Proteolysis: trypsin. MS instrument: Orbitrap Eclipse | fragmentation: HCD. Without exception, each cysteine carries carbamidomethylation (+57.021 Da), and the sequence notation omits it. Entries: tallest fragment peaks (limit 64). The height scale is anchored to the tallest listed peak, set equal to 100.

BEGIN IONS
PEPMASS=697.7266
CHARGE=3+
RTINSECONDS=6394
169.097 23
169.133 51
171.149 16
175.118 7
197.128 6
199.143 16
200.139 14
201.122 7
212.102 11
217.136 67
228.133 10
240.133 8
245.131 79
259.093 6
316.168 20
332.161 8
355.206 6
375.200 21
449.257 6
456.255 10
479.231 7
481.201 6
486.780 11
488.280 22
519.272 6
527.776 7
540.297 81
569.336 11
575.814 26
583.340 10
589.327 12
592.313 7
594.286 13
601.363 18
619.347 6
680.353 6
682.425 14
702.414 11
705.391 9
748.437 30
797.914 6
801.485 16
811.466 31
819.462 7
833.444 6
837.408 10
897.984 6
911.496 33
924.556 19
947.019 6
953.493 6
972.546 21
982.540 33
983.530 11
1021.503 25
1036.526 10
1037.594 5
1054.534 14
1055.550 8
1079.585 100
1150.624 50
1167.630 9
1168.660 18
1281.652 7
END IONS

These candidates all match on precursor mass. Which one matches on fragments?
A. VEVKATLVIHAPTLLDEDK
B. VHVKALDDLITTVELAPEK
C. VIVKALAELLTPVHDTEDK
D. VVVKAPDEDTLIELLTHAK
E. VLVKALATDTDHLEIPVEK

Option: D; peptide: VVVKAPDEDTLIELLTHAK.

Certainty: 99%
Matched peaks: 171.149 = a2, 199.143 = b2, 200.139 = y2-H2O, 201.122 = y2-NH3, 355.206 = y3, 456.255 = y4, 527.776 = b10^2, 569.336 = y5, 575.814 = b11-NH3^2, 682.425 = y6, 705.391 = b13^2, 797.914 = y14^2, 811.466 = y7, 833.444 = y15^2, 924.556 = y8, 947.019 = y17^2, 953.493 = b9, 1036.526 = b10-H2O, 1054.534 = b10, 1167.630 = b11